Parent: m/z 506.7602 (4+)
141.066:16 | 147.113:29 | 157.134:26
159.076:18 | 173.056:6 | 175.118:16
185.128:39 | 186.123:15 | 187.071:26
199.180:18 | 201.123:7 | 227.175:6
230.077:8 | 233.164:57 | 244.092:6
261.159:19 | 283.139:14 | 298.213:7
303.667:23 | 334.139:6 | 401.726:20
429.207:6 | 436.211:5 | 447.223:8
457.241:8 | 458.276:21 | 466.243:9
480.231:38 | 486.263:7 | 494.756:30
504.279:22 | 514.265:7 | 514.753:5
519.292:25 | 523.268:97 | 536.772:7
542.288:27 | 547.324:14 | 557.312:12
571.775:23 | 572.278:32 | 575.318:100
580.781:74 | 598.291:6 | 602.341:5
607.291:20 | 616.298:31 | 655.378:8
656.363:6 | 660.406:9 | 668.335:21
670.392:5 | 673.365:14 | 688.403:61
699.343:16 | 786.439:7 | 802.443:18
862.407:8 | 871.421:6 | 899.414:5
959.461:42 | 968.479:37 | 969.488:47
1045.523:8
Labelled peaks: 147.113 [y1], 186.123 [b3-H2O^2+], 244.092 [internal GGE], 334.139 [internal FDA], 447.223 [internal LFDA], 457.241 [b8-H2O^2+], 466.243 [b8^2+], 486.263 [b4-H2O], 494.756 [b9^2+], 504.279 [b4], 514.265 [b10-H2O^2+], 514.753 [b10-NH3^2+], 519.292 [y4], 523.268 [b10^2+], 547.324 [a5], 557.312 [b5-H2O], 575.318 [b5], 660.406 [a6], 670.392 [b6-H2O], 688.403 [b6], 1045.523 [b10]
Ranking:
  KLFDALAD[Carbamidomethyl]GGEVTMPFQK (prob. 30%)
Measured neutral mass: 2023.012 Da

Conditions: Taxon: Burkholderia sp. H5.7(2011). The digest was prepared with trypsin. The instrument was Q Exactive.